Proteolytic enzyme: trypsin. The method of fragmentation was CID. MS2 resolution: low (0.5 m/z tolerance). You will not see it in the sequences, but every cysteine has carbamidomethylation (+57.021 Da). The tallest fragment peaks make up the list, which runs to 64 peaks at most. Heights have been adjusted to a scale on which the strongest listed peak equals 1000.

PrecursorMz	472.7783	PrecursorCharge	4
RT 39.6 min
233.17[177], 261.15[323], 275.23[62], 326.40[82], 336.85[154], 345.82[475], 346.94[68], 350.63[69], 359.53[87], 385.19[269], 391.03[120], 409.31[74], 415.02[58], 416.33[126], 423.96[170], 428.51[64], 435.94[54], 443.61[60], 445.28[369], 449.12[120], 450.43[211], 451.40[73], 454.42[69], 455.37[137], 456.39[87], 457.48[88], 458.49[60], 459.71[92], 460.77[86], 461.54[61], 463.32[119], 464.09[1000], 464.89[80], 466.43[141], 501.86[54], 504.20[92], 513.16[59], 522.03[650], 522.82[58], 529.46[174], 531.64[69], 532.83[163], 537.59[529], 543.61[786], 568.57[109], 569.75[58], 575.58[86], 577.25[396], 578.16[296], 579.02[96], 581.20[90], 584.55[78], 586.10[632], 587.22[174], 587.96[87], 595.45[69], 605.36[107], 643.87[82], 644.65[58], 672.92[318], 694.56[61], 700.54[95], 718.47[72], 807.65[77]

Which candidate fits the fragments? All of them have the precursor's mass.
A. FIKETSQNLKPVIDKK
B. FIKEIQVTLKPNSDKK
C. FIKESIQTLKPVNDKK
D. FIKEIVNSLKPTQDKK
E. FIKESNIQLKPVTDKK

Answer: C

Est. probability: 0.99
Peak annotations: 233.17 a2 | 261.15 b2 | 275.23 y2 | 423.96 b7(2+) | 504.20 y4 | 522.03 y9(2+) | 543.61 y14(3+) | 586.10 y10(2+) | 605.36 b5 | 643.87 b11(2+) | 700.54 y6 | 718.47 b6 | 807.65 b14(2+)